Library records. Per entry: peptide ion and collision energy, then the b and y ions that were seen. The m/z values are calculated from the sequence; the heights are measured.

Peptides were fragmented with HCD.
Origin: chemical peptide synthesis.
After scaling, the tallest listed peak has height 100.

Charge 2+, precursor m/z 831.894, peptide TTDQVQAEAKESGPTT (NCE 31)
120.0655	2	y1
203.1026	50	b2
221.1132	4	y2
318.1296	20	b3
318.1660	28	y3
375.1874	12	y4
446.1881	86	b4
462.2195	10	y5
545.2566	48	b5
591.2620	10	y6
673.3151	21	b6
719.3570	37	y7
744.3522	20	b7
772.3654	9	b15++
790.3941	63	y8
873.3948	7	b8
919.4367	47	y9
990.4738	100	y10
1118.5323	86	y11
1201.5696	12	b11
1217.6008	42	y12
1288.6016	12	b12
1345.6230	9	b13

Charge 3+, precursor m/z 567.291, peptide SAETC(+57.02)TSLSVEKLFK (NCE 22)
147.1128	2	y1
159.0764	36	b2
288.1190	9	b3
389.1667	2	b4
425.7553	2	y7++
482.2973	1	y8++
525.8134	4	y9++
576.3372	8	y10++
656.3525	18	y11++
664.4028	2	y5
706.8763	54	y12++
771.3976	100	y13++
806.9162	7	y14++
850.5033	3	y7

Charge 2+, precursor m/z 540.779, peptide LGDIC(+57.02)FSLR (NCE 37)
171.1128	19	b2
175.1190	22	y1
286.1397	61	b3
288.2030	4	y2
341.6707	3	y5++
375.2350	16	y3
399.2238	1	b4
522.3035	37	y4
682.3341	100	y5
795.4182	48	y6
910.4451	30	y7
967.4666	75	y8

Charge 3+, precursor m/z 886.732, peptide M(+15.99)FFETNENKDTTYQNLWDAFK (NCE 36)
147.1128	73	y1
294.1812	63	y2
295.1111	76	b2
365.2183	63	y3
442.1795	100	b3
480.2453	88	y4
571.2221	7	b4
666.3246	76	y5
779.4086	27	y6
893.4516	49	y7
1021.5101	20	y8
1184.5735	27	y9
1285.6212	10	y10
1386.6688	12	y11
1501.6958	22	y12
1629.7908	7	y13

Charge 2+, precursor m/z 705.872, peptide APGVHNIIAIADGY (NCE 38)
169.0972	12	b2
182.0812	70	y1
226.1186	8	b3
239.1026	61	y2
325.1870	7	b4
345.1901	7	b7++
354.1296	13	y3
401.7321	30	b8++
425.1667	5	y4
437.2507	13	b9++
462.2459	16	b5
576.2889	37	b6
689.3729	58	b7
802.4570	46	b8
873.4941	100	b9
986.5782	24	b10
1057.6152	6	b11
1172.6422	5	b12

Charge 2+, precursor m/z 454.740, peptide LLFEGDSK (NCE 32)
147.1128	4	y1
227.1754	21	b2
234.1448	37	y2
341.6558	2	y6++
349.1718	5	y3
406.1932	29	y4
535.2358	19	y5
682.3043	100	y6
795.3883	22	y7

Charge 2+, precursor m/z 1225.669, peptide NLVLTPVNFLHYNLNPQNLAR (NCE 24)
175.1190	15	y1
228.1343	27	b2
246.1561	4	y2
327.2027	48	b3
359.2401	5	y3
440.2867	29	b4
473.2831	7	y4
541.3344	38	b5
601.3416	3	y5
698.3944	52	y6
737.4556	5	b7
812.4373	25	y7
857.4446	4	y14++
925.5214	9	y8
955.5052	100	y16++
998.5670	7	b9
1006.0291	44	y17++
1039.5643	30	y9
1062.5710	45	y18++
1103.0944	3	b19++
1111.6510	11	b10
1112.1053	27	y19++
1168.6473	10	y20++
1202.6277	37	y10
1248.7100	22	b11
1339.6865	41	y11
1411.7732	13	b12
1452.7706	14	y12
1525.8162	3	b13
1599.8390	11	y13
1638.9003	10	b14
1713.8820	12	y14
1752.9431	19	b15
1910.0032	55	y16

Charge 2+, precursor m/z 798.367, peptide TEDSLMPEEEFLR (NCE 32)
175.1190	6	y1
231.0975	16	b2
288.2030	1	y2
346.1245	10	b3
433.1565	7	b4
435.2714	4	y3
460.2296	3	y7++
546.2406	3	b5
564.3140	5	y4
693.3566	7	y5
822.3992	4	y6
919.4520	100	y7
1050.4924	36	y8
1163.5765	8	y9
1250.6085	8	y10
1365.6355	13	y11

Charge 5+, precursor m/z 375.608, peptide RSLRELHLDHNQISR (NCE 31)
175.1190	21	y1
244.1404	6	b2
252.1367	2	y6+++
257.1664	9	b4++
262.1510	100	y2
298.1752	7	b7+++
321.6877	28	b5++
357.2245	6	b3
374.2122	16	b9+++
375.2350	41	y3
377.7014	5	y6++
378.2298	19	b6++
419.8985	27	b10+++
435.2148	4	y7++
446.7592	32	b7++
457.9128	21	b11+++
491.7569	2	y8++
500.5991	2	b12+++
503.2936	17	y4
560.8147	82	b9++
617.3365	5	y5
629.3442	8	b10++
686.3657	2	b11++

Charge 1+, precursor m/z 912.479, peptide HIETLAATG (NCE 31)
251.1503	100	b2
380.1928	38	b3
481.2405	58	b4
594.3246	55	b5
665.3617	83	b6
736.3988	61	b7
837.4465	17	b8

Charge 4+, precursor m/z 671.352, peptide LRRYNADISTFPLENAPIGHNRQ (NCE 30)
147.0764	48	y1
306.1541	6	y5++
362.6961	3	y6++
411.2225	56	y7++
417.2205	6	y3
445.2356	20	b7++
446.5702	3	b11+++
446.7410	9	y8++
478.9211	6	b12+++
501.7776	3	b8++
503.7625	8	y9++
554.2794	8	y4
559.6300	5	b14+++
568.2838	3	y10++
595.8174	17	b10++
597.6443	5	b15+++
611.3008	24	y5
621.3234	21	b16+++
669.3517	100	b11++
673.3522	8	y12++
717.8781	5	b12++
724.3849	9	y6
774.4201	30	b13++
821.4377	82	y7
838.9414	41	b14++
846.1104	53	b22+++
889.4639	6	b7
892.4748	8	y8
895.9628	33	b15++
897.4683	9	y16++
931.4814	29	b16++
1006.5177	8	y9

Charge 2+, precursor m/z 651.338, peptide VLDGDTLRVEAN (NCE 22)
133.0608	41	y1
204.0979	52	y2
213.1598	100	b2
328.1867	28	b3
333.1405	12	y3
385.2082	6	b4
432.2089	11	y4
435.7376	1	b8++
485.2718	2	b9++
500.2351	12	b5
545.2622	12	y10++
549.7931	20	b10++
585.3117	40	b11++
588.3100	18	y5
601.2828	7	b6
601.8042	23	y11++
701.3940	10	y6
714.3668	4	b7
802.4418	12	y7
870.4680	8	b8
917.4687	5	y8
969.5364	10	b9
974.4902	16	y9
1089.5171	77	y10
1098.5790	23	b10
1169.6161	15	b11
1202.6012	5	y11

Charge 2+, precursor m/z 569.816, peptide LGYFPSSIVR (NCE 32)
171.1128	4	b2
175.1190	5	y1
329.6978	17	y6++
334.1761	24	b3
403.2320	5	y7++
474.3035	2	y4
561.3355	8	y5
658.3882	100	y6
805.4567	21	y7
968.5200	4	y8
1025.5415	11	y9

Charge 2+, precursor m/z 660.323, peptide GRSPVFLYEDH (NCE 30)
156.0768	100	y1
214.1299	11	b2
271.1037	59	y2
400.1463	16	y3
497.2831	18	b5
563.2096	25	y4
644.3515	21	b6
676.2937	10	y5
757.4355	31	b7
823.3621	13	y6
920.4988	34	b8
1049.5415	41	b9
1164.5684	71	b10